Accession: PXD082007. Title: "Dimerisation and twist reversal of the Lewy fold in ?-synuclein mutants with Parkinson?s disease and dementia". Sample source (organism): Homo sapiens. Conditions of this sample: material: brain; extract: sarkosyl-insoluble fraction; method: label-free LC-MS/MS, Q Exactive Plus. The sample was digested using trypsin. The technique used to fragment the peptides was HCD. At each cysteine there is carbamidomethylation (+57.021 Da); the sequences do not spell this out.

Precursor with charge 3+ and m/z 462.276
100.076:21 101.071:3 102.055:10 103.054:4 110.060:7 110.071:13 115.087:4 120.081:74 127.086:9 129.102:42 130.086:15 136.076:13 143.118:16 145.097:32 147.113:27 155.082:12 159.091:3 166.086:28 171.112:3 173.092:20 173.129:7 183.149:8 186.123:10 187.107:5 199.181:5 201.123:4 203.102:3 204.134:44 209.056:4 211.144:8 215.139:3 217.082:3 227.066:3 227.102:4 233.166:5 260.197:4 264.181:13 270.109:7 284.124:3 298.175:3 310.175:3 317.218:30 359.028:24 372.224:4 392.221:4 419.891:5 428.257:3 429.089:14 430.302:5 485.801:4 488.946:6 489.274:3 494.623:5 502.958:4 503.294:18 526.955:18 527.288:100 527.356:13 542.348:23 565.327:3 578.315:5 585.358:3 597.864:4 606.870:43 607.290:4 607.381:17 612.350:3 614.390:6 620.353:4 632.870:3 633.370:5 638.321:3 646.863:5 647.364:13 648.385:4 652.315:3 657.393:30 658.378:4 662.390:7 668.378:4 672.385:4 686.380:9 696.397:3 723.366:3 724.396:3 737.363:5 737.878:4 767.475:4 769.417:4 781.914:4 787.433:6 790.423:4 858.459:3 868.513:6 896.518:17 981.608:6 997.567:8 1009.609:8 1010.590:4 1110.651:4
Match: ATEIRSLSPIIGK, probability 0.99
Formula: C61H109N17O19 | Monoisotopic mass: 1383.8086 Da | Intensity explained: 37% | Protein: Band 4.1-like protein 1 (EPB41L1, Q9H4G0) | Protein positions: 777-789 | Species: Homo sapiens | Neutral mass: 1383.806 Da | Termini: one end was not made by the enzyme | Order not shown by the fragments: R5-L7
Explained peaks:
imm E 102.055
y1-H2O 129.102
y1-NH3 130.086
a2 145.097
y1 147.113
b2-H2O 155.082
b2 173.092
y2-H2O 186.123
y2-NH3 187.107
y2 204.134
y5(2+) 264.181
b3-H2O 284.124
int. LSP 298.175
y3 317.218
y4 430.302
y9(2+) 485.801
y5 527.356
y10(2+) 542.348
y11-H2O(2+) 597.864
y11(2+) 606.870
y6 614.390
y12-H2O(2+) 648.385
y12(2+) 657.393